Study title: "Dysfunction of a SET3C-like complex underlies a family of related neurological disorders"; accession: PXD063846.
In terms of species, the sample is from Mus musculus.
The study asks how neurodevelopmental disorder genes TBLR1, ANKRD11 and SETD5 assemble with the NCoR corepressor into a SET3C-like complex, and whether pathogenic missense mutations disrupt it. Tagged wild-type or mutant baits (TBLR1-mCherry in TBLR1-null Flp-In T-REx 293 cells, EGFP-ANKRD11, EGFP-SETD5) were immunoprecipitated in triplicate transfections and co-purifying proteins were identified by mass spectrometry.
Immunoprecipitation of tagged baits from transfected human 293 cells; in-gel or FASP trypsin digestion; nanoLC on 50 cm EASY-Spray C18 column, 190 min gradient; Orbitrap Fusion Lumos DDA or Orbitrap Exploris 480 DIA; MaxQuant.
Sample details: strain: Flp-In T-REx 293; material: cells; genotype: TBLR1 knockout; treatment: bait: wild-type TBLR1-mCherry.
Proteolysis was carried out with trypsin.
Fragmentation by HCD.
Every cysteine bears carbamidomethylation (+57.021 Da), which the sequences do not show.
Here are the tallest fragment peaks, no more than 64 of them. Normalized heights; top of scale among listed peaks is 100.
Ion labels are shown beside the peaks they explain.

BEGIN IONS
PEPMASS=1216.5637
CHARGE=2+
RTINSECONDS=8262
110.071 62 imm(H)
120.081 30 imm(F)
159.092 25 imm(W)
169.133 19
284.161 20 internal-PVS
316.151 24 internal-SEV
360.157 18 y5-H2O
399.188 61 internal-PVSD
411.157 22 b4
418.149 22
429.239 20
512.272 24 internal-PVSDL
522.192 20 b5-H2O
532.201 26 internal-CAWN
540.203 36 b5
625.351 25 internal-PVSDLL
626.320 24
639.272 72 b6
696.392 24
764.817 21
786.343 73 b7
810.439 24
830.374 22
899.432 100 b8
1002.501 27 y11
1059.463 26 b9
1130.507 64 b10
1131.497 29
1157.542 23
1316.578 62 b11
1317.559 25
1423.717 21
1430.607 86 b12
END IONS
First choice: GHESEVFICAWNPVSDLLASGSG (90%)
Modified residues: only the fixed ones; Formula: C106H158N28O36S; Theoretical neutral mass: 2431.1114 Da; Error: +0.6 ppm; Matched intensity: 77%; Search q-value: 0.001; Cleavage: one end was not made by the enzyme; Residues whose order the peaks leave open: G1-S4, P13-G23